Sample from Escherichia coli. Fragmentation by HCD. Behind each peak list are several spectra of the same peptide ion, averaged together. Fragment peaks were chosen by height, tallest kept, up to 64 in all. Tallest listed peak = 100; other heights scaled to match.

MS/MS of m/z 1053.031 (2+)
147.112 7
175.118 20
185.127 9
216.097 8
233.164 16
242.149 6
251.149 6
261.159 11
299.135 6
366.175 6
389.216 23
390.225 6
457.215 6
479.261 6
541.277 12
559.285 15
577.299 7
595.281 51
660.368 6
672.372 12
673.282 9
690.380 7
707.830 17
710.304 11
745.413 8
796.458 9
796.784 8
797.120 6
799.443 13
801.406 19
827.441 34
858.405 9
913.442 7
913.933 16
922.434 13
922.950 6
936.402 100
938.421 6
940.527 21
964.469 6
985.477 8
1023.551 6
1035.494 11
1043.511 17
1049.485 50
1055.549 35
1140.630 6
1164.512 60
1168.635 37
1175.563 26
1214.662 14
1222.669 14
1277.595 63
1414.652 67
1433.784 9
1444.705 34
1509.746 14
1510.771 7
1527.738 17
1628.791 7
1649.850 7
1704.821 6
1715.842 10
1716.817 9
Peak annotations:
147.112  y1+ +K
801.406  y8+
964.469  y9+ +Y
185.127  b2+ +AL
660.368  b6+
Possible identities:
* ALLSQFPTAPN(+0.98)YPQADGSVK (confidence 0.55)
* ALLSQ(+0.98)FPTAPNYPQADGSVK (confidence 0.35)
These differ only in where the modification sits.
Protein match: UDP-N-acetylenolpyruvoylglucosamine reductase (murB, P08373)
Residues: 243-262
Taxon: Escherichia coli